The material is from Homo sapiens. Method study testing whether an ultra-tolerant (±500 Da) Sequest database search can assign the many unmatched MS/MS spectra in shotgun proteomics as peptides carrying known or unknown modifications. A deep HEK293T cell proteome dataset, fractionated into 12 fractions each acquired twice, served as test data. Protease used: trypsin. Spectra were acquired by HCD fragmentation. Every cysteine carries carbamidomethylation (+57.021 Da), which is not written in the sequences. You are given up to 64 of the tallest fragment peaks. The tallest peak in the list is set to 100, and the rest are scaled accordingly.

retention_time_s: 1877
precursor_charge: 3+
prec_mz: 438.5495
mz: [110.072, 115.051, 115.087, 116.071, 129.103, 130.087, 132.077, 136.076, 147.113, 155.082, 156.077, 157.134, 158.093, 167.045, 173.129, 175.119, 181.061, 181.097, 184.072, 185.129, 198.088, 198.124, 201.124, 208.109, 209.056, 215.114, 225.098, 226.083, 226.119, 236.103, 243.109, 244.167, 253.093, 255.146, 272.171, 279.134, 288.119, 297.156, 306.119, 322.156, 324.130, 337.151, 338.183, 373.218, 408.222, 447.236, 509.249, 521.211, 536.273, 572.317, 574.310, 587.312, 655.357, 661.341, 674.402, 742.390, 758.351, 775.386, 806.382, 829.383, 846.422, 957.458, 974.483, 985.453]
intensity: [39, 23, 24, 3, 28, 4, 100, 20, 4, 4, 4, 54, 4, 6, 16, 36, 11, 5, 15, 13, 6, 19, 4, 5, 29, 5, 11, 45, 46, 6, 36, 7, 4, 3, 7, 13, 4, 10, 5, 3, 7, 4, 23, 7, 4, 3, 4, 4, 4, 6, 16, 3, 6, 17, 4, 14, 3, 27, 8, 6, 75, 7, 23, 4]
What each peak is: 110.072 is H immonium; 136.076 is Y immonium; 158.093 is y1-NH3; 175.119 is y1; 198.124 is internal QP-CO; 215.114 is a2; 225.098 is b2-H2O; 226.083 is b2-NH3; 226.119 is internal QP; 243.109 is b2; 297.156 is internal PQA; 338.183 is y2; 536.273 is y9^2+; 574.310 is y4; 661.341 is y5; 775.386 is y6; 846.422 is y7; 957.458 is y8-NH3; 974.483 is y8
Peptide candidates:
* NQPQANSHVYR: 99%
Error: -0.4 ppm | Backbone bonds with an ion: 8 of 10 | Protein match: Retinoblastoma-like protein 1 (RBL1, P28749) | Taxon: Homo sapiens